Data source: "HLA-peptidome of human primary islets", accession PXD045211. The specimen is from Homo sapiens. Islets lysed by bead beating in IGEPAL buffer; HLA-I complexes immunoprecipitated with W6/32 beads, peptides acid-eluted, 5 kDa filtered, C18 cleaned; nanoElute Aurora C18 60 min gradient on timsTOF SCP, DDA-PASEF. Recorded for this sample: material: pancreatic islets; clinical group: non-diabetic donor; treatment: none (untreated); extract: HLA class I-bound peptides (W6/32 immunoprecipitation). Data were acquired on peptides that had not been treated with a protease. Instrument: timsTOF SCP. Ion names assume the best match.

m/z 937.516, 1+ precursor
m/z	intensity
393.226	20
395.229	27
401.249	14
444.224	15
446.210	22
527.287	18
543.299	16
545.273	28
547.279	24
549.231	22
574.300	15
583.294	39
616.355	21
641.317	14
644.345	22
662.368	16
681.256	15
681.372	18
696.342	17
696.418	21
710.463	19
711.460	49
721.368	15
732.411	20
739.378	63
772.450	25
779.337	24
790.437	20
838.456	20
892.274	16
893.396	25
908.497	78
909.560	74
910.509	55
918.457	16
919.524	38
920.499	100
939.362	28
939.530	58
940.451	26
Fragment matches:
y3	395.229
b6	543.299
y5	583.294
a7	616.355
b7	644.345
y7-H2O	721.368
y7	739.378
b8	772.450
y8	838.456
precursor-H2O	919.524
precursor-NH3	920.499
Suggested sequence: VVGVGMTKF 0.99
Chemical formula: C43H72N10O11S; Calculated monoisotopic mass: 936.5103 Da; Explained intensity: 33%; Species: Homo sapiens; Observed mass: 936.509 Da